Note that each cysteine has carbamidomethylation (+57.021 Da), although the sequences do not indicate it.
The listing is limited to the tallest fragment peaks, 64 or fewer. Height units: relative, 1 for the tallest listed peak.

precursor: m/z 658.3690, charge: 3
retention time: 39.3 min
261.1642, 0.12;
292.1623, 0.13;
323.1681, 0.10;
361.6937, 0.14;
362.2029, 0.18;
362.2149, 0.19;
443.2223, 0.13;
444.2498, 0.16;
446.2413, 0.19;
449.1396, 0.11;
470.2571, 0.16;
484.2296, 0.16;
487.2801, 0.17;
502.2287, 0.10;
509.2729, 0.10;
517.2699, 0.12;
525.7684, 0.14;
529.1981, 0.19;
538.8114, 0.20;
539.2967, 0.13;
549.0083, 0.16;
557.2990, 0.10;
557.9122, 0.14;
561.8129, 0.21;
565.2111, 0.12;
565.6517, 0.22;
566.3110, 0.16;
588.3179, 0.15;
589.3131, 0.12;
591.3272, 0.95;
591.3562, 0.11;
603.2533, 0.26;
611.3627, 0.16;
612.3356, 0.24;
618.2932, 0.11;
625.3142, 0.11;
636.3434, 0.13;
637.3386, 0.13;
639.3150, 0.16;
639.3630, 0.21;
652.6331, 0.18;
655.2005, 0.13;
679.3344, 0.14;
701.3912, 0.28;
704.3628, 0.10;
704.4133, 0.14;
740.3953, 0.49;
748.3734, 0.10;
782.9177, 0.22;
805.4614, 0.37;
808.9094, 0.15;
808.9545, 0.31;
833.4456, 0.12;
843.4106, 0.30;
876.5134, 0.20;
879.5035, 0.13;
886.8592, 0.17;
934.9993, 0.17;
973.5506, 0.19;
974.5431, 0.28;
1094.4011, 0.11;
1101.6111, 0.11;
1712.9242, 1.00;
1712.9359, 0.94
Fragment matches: {"y5": 591.3272, "y6": 704.4133, "y7": 805.4614, "y9": 973.5506, "y9²⁺": 487.2801, "y10": 1101.6111, "y16": 1712.9359, "b2": 261.1642, "b6-H2O": 611.3627, "internal PSLADK": 612.3356}
Candidates:
1. FLPSLADKQPATLFTPAR, probability 90%
Elemental formula: C92H145N23O25
Monoisotopic mass: 1972.0782 Da
Protein: DUF2891 domain-containing protein (CCNA_01256, A0A0H3C6W9)
Protein positions: 238-255
Taxon: Caulobacter vibrioides
Precursor neutral mass: 1972.085 Da

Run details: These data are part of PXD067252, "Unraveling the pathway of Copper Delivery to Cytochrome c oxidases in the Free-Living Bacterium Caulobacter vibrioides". Organism of origin: Caulobacter vibrioides NA1000. Recorded for this sample: strain: NA1000; material: whole cells. Enzymatic digestion was performed using trypsin. These spectra were measured on timsTOF Pro.